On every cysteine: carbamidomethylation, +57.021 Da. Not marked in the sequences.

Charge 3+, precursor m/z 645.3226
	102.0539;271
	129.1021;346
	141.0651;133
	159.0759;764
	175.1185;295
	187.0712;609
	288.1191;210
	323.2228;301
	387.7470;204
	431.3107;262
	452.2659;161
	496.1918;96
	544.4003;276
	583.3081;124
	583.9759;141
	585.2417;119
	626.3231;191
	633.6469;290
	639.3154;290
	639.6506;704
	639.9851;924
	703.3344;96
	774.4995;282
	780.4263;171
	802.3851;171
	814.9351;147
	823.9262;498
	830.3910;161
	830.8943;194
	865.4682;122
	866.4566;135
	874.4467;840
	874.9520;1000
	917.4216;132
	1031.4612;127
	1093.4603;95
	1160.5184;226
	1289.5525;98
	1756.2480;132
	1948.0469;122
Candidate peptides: {"GETSGRVDDNEETIKKR": 0.99}
Error: -2.1 ppm
Bonds covered: 8 of 16
Species: Homo sapiens
Stretches of unproven order: G1-E2, S4-N10
Peaks accounted for:
y1	175.12
y3	431.31
y4	544.40
y5^2	323.22
y6^2	387.75
y7^2	452.27
y14^2	823.93
y15^2	874.45
b2	187.07
b3	288.12
a2	159.08
precursor-H2O^3	639.32
precursor-NH3^3	639.65
Imm-E	102.05
precursor-NH3^3 iso1	639.99
y15^2 iso1	874.95

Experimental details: Sample origin: Homo sapiens. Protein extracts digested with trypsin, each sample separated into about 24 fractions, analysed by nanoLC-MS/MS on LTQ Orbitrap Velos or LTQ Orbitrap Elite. Enzyme used for proteolysis: trypsin. Fragmentation was carried out by HCD.